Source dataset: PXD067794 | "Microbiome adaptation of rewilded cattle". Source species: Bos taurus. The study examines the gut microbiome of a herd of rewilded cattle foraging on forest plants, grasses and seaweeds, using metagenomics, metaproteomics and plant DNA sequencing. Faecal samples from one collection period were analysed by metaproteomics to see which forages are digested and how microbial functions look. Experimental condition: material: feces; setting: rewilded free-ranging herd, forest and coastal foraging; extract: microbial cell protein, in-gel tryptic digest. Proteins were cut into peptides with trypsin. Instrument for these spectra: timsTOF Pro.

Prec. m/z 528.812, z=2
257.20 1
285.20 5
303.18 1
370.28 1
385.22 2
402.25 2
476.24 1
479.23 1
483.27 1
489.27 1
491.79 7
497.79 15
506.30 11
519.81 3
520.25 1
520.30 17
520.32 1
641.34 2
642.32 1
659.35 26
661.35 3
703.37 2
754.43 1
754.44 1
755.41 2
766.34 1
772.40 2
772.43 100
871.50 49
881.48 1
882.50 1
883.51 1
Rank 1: [Carbamidomethyl]-KVIEQVQR [likely, 75%]; or K[Carbamidomethyl]VIEQVQR [long shot, 15%]
These differ only in where the modification sits.
Neutral mass: 1055.609 Da
Ions assigned, taking the likeliest candidate: 303.18 = y2+; 402.25 = y3+; 659.35 = y5+; 772.43 = y6+; 871.50 = y7+; 285.20 = b2+; 754.44 = b6+; 882.50 = b7+; 385.22 = y3-NH3+; 641.34 = y5-H2O+; 642.32 = y5-NH3+; 754.43 = y6-H2O+; 755.41 = y6-NH3+; 257.20 = a2+; 370.28 = a3+; 519.81 = parent-H2O++; 520.30 = parent-NH3++; 883.51 = b7+ isotope